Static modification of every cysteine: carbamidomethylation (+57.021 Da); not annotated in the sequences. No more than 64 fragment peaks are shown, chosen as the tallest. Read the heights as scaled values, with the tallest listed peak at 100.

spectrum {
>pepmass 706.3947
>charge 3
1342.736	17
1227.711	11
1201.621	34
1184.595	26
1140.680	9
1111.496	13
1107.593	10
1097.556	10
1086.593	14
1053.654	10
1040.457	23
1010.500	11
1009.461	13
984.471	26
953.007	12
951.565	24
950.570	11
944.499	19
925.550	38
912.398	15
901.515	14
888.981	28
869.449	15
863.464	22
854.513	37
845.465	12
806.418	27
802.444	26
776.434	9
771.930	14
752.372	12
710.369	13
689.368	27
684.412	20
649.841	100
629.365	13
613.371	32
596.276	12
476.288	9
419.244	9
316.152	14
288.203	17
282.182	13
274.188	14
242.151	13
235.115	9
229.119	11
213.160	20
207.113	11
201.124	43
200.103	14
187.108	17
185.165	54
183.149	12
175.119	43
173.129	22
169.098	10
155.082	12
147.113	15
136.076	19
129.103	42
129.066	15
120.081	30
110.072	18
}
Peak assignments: y1 175.119; y2 274.188; y5 613.371; y6 684.412; y8 854.513; y9 925.550; y10 1053.654; y11 1140.680; y12 1227.711; y13 1342.736; y15 2+ 771.930; y16 2+ 845.465; y17 2+ 888.981; y18 2+ 953.007; b2 213.160; y8-NH3 2+ 419.244; y18-NH3 2+ 944.499; a2 185.165; int(AGL) 242.151; int(LAP) 282.182; int(TVD) 316.152; imm F 120.081
Shortlist:
1. VLQSFTVDSSKAGLAPLEVR, probability 99%
Molecular formula: C94H157N25O30 | Precursor mass error: +4.5 ppm | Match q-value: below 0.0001 | Species: Homo sapiens | Order not shown by the fragments: V1-L2, T6-V7, G13-L14, P16-E18

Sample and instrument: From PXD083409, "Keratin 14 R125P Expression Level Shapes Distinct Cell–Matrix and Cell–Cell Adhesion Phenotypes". Organism of origin: Homo sapiens. Cells grown 72 h, crosslinked with DTBP, lysed in RIPA, cell bodies washed off, adhesion complexes scraped, acetone-precipitated, in-gel trypsin digested; nanoLC-MS/MS (UltiMate 3000, Q Exactive HF, 60 min gradient), Mascot/Scaffold spectral counting. Recorded for this sample: material: integrin adhesion complexes from keratinocytes; time: 72 h culture; extract: DTBP-crosslinked integrin adhesion complex isolation, in-gel trypsin digestion. The proteins underwent trypsin digestion. The instrument used was Q Exactive HF.